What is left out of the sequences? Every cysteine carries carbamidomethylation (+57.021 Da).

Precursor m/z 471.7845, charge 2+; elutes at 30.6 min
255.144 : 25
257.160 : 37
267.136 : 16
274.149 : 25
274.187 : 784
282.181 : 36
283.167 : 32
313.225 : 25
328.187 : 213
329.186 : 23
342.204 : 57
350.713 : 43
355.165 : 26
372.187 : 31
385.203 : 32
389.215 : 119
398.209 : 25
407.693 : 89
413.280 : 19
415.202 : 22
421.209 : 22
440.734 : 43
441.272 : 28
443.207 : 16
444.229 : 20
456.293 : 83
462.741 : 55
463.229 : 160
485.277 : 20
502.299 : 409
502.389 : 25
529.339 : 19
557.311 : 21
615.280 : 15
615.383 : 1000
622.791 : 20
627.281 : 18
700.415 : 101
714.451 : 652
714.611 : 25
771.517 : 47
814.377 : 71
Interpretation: DLVLLDVR (95%)
Mods: none | Precursor mass error: -0.1 ppm | Explained intensity: 74% | Bond coverage: 5 of 7
Peaks accounted for:
* 274.187 = y2+
* 389.215 = y3+
* 502.299 = y4+
* 615.383 = y5+
* 714.451 = y6+
* 328.187 = b3+
* 441.272 = b4+
* 257.160 = y2-NH3+
* 372.187 = y3-NH3+
* 485.277 = y4-NH3+
* 342.204 = internal-LLD

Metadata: Species: Myxococcus xanthus DK 1622. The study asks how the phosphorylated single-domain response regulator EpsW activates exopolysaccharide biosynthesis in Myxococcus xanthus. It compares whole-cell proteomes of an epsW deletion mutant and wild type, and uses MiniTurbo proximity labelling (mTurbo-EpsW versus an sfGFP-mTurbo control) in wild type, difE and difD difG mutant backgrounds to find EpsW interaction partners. Sample details: strain: DK1622 background; material: cells. Protein digestion was performed with trypsin. Fragmentation was carried out by HCD, with Orbitrap Exploris 480 as the instrument.